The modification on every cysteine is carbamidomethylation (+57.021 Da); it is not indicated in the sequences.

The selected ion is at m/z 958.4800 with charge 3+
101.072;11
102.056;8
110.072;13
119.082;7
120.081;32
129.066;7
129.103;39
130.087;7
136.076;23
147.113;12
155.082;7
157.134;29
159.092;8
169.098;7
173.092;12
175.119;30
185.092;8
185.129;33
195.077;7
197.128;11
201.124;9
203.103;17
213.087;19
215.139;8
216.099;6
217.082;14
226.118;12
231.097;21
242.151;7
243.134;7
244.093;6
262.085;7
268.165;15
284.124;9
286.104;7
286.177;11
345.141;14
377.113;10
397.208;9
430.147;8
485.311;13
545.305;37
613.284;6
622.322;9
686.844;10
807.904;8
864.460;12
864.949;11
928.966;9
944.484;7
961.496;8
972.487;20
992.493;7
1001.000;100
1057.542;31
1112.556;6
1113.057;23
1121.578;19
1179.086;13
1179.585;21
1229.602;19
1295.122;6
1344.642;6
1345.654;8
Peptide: IATETDQIGSEIIEELGEQRDQLER picked at isotope +1 - 0.90
Modifications: none
Molecular formula: C119H198N34O48
Share of listed intensity explained: 69%
Bond coverage: 16 of 24
Species: Homo sapiens
Order taken from the database: I1-A2, I13-E14, L16-E18, Q19-D21, Q22-E24
Fragment ions:
101.072;11 immonium Q
102.056;8 immonium E
110.072;13 unassigned
119.082;7 unassigned
120.081;32 unassigned
129.066;7 unassigned
129.103;39 unassigned
130.087;7 unassigned
136.076;23 unassigned
147.113;12 unassigned
155.082;7 int(AT-H2O)
157.134;29 a2
159.092;8 unassigned
169.098;7 unassigned
173.092;12 int(AT)
175.119;30 y1
185.092;8 unassigned
185.129;33 b2
195.077;7 unassigned
197.128;11 unassigned
201.124;9 unassigned
203.103;17 int(TE-CO)
213.087;19 int(TE-H2O)
215.139;8 int(EI-CO)
216.099;6 int(DQ-CO)
217.082;14 int(TD)
226.118;12 unassigned
231.097;21 int(TE)
242.151;7 int(QI)
243.134;7 int(EI)
244.093;6 int(DQ)
262.085;7 unassigned
268.165;15 b3-H2O
284.124;9 unassigned
286.104;7 unassigned
286.177;11 b3
345.141;14 int(TDQ)
377.113;10 unassigned
397.208;9 b4-H2O
430.147;8 unassigned
485.311;13 unassigned
545.305;37 y4
613.284;6 b6-H2O
622.322;9 y10²⁺
686.844;10 y11²⁺
807.904;8 y13²⁺
864.460;12 y14²⁺
864.949;11 unassigned
928.966;9 y15²⁺
944.484;7 y7
961.496;8 unassigned
972.487;20 y16²⁺
992.493;7 y17-NH3²⁺
1001.000;100 y17²⁺
1057.542;31 y18²⁺
1112.556;6 y9-H2O
1113.057;23 y19-NH3²⁺
1121.578;19 y19²⁺
1179.086;13 y20²⁺
1179.585;21 y20²⁺ iso1
1229.602;19 y21²⁺
1295.122;6 unassigned
1344.642;6 y23²⁺
1345.654;8 unassigned

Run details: In terms of species, the sample is from Homo sapiens. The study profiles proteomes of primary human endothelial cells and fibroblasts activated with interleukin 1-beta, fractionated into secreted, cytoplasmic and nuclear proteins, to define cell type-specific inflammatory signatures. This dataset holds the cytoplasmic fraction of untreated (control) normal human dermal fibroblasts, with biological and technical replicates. Sample details: material: primary fibroblasts; treatment: untreated control; extract: cytoplasmic fraction; method: LC-MS/MS data-dependent, Q Exactive, label-free. The proteins were cleaved with trypsin. Which fragmentation method? HCD.